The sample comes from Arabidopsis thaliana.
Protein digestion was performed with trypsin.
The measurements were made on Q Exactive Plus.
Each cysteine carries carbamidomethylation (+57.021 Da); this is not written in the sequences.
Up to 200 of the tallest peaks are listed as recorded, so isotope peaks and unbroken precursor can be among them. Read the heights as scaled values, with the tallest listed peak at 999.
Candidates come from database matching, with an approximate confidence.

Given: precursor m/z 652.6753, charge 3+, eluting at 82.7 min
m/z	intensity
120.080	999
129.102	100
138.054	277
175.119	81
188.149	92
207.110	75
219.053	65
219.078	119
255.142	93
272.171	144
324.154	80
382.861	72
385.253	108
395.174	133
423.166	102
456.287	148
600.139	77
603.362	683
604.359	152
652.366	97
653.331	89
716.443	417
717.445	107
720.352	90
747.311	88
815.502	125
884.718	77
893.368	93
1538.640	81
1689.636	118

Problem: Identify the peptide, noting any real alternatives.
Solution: AM[Oxidation]GFPPEFFTVLFAIPR
Assignment confidence: 0.99

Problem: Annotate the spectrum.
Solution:
- 175.119: y1
- 272.171: y2
- 385.253: y3
- 456.287: y4
- 603.362: y5
- 716.443: y6
- 815.502: y7
- 219.078: b2
- 423.166: b4
- 893.368: b8
- 255.142: y2-NH3
- 395.174: a4
- 324.154: int(PPE)
- 120.080: immonium F
- 717.445: y6 M+1

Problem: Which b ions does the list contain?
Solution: b2, b4 and b8.

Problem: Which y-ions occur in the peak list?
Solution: y1, y2, y3, y4, y5, y6 and y7.